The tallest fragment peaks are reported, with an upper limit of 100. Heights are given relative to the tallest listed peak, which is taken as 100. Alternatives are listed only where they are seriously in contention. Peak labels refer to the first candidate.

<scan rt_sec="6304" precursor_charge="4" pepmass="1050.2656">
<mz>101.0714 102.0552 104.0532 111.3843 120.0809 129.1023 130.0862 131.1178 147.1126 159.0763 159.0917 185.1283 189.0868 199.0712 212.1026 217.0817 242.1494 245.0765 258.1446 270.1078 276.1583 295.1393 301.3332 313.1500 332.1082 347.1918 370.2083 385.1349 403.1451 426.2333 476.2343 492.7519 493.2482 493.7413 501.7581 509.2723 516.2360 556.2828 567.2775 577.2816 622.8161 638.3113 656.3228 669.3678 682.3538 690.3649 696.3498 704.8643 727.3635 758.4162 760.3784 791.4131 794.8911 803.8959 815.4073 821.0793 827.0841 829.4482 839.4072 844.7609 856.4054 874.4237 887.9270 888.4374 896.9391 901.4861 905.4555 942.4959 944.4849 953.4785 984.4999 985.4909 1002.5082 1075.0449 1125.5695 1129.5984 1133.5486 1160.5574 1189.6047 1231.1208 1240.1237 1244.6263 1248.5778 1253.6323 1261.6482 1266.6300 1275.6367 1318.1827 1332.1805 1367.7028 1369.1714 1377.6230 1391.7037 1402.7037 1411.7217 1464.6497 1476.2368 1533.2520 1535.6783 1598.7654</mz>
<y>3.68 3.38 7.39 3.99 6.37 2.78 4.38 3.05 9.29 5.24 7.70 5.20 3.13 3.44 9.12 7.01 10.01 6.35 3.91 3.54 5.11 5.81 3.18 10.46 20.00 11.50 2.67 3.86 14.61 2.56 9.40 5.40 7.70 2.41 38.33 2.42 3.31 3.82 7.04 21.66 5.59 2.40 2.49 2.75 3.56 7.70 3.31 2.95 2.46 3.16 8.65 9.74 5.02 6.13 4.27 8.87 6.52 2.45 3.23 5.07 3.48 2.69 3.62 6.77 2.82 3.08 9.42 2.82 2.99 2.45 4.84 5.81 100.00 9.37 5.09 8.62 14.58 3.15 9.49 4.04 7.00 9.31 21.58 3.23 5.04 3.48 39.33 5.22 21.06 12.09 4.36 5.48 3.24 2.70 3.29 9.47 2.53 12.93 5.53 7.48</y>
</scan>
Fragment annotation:
147.1126 y1
276.1583 y2
347.1918 y3
476.2343 y4
577.2816 y5
690.3649 y6
791.4131 y7
905.4555 y8
1002.5082 y9
501.7581 y9++
1133.5486 y10
567.2775 y10++
1248.5778 y11
1377.6230 y12
1464.6497 y13
1535.6783 y14
242.1494 b2
370.2083 b3
901.4861 b7
1129.5984 b9
1244.6263 b10
622.8161 b10++
1391.7037 b11
696.3498 b11++
760.3784 b12++
803.8959 b13++
896.9391 b14++
953.4785 b15++
1075.0449 b17++
1125.5695 b18++
1189.6047 b19++
1240.1237 b20++
827.0841 b20+++
1275.6367 b21++
1332.1805 b22++
1367.7028 b23++
1533.2520 b26++
1598.7654 b27++
129.1023 y1-H2O
130.0862 y1-NH3
258.1446 y2-H2O
888.4374 y8-NH3
984.4999 y9-H2O
492.7519 y9-H2O++
493.2482 y9-NH3++
794.8911 b13-H2O++
887.9270 b14-H2O++
1231.1208 b20-H2O++
1266.6300 b21-H2O++
1402.7037 b24-NH3++
159.0763 internal-AS
185.1283 internal-AI
189.0868 internal-SE-CO
199.0712 internal-SE-H2O
212.1026 internal-PN
217.0817 internal-SE
245.0765 internal-ED
295.1393 internal-PNT-H2O
313.1500 internal-PNT
332.1082 internal-SED
403.1451 internal-ASED
426.2333 internal-PNTL
656.3228 internal-PNTLTE
101.0714 imm. Q
102.0552 imm. E
104.0532 imm. M
120.0809 imm. F
159.0917 imm. W
Matches: {"LQQFLRDLDDFQSWLSRTQTAIASEDMPNTLTEAEK": "99%"}
Modified residues: none
Chemical formula: C182H285N49O63S
Theoretical neutral mass: 4197.0325 Da
Precursor mass error: +0.2 ppm
Backbone bonds with an ion: 29 of 35
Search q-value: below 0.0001
Species: Mus musculus
Observed mass: 4197.033 Da

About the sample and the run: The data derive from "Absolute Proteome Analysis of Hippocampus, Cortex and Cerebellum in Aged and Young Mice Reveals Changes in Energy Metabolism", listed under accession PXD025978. The sample under study is from Mus musculus. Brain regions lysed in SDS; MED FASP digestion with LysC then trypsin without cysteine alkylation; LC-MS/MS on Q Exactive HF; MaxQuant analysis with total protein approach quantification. Protease: trypsin. Measured on Q Exactive HF (HCD).